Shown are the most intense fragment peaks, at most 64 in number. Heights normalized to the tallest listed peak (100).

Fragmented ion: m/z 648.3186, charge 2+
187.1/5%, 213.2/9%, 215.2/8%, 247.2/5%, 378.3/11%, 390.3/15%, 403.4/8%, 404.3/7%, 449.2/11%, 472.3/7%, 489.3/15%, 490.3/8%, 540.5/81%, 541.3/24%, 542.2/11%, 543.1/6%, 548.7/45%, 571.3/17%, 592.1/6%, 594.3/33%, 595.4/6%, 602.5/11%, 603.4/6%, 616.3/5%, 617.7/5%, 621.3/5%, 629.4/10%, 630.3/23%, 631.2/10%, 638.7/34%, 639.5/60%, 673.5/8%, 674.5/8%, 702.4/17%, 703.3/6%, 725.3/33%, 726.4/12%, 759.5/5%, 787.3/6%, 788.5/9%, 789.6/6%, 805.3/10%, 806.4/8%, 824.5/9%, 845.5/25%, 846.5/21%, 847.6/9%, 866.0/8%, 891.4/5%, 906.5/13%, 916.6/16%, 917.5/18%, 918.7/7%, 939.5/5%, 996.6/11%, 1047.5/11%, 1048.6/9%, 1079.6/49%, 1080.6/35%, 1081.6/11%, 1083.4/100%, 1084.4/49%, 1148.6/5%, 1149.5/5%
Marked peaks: y10 at 1083.4, precursor-H2O++ at 639.5, y10 isotope at 1084.4, y5 at 594.3, y6 at 725.3, b6 at 571.3, b7 at 702.4, y3 at 390.3, b9 at 906.5, y6 isotope at 726.4, y9 at 996.6, y7 at 824.5, b2 at 213.2, b5 at 472.3, y5 isotope at 595.4, b7 isotope at 703.3, b8 at 759.5, b11 at 1149.5, y8 at 939.5
Proposed sequence: IVSGDVMGFNEK (99%)
Modified residues: none
Explained intensity: 39%
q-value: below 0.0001
Precursor neutral mass: 1294.623 Da
Order not fixed by the main ion series: I1-V2, N10-E11

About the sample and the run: Species in the dataset: Bathymodiolus thermophilus and Bathymodiolus azoricus. The sample: material: gill tissue. Cleavage enzyme: trypsin. The fragment scans are low resolution (about ±0.5 m/z).